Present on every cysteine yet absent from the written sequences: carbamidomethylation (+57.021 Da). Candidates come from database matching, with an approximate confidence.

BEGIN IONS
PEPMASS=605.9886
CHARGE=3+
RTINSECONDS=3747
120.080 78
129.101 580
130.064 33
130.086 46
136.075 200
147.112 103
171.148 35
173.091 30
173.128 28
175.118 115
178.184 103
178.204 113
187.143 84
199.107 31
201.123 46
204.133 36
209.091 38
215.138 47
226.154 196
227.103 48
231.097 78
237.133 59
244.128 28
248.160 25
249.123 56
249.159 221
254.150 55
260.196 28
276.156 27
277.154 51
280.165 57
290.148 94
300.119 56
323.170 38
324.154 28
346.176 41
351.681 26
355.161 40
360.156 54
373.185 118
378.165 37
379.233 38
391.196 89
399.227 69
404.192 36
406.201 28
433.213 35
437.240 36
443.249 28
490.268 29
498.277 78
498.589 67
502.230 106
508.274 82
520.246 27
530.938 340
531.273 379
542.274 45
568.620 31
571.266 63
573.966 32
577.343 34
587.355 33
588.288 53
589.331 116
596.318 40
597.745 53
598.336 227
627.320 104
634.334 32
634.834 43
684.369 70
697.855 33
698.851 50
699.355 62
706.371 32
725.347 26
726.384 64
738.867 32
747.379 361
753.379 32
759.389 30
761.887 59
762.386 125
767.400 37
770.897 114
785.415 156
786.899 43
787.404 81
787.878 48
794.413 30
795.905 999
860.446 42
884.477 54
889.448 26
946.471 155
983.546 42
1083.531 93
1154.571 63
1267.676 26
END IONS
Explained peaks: 136.075 imm Y, 175.118 y1, 226.154 b2, 324.154 int PPE, 437.240 int PPEI, 498.277 y4, 498.589 y13+++, 508.274 int PPEIA, 530.938 y14+++, 531.273 y14+++ iso1, 542.274 y9++, 627.320 y5, 634.334 y11++, 634.834 y11++ iso1, 698.851 y12++, 699.355 y12++ iso1, 726.384 y6, 738.867 y13-NH3++, 747.379 y13++, 786.899 y14-H2O++, 787.404 y14-H2O++ iso1, 795.905 y14++, 889.448 y7, 946.471 y8, 1083.531 y9, 1154.571 y10
Best hit: PKPPEIAHGYVEHSVR (99%)
PTMs: none
Calculated mass: 1814.9428 Da
Precursor mass error: +0.7 ppm
Matched intensity: 44%
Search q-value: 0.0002
Protein: Haptoglobin (HP, P00738)
Species: Homo sapiens
Order not fixed by the main ion series: P1-K2, H13-V15

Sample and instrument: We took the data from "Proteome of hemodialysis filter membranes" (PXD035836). Sample: Homo sapiens. Dialyzers rinsed with saline, adsorbed proteins eluted with chaotropic buffer; SP3 digestion with trypsin/LysC, peptide desalting; nanoLC C18 reversed phase, label-free DDA on Orbitrap Fusion Lumos or Orbitrap Exploris 480 with FAIMS (-40/-60 V), technical duplicates. The sample: material: hemodialysis membrane eluate; clinical group: end stage renal disease; treatment: hemodialysis; extract: chaotropic buffer elution; method: Orbitrap Fusion Lumos. Digestion protease: trypsin. Method used for fragmentation: HCD.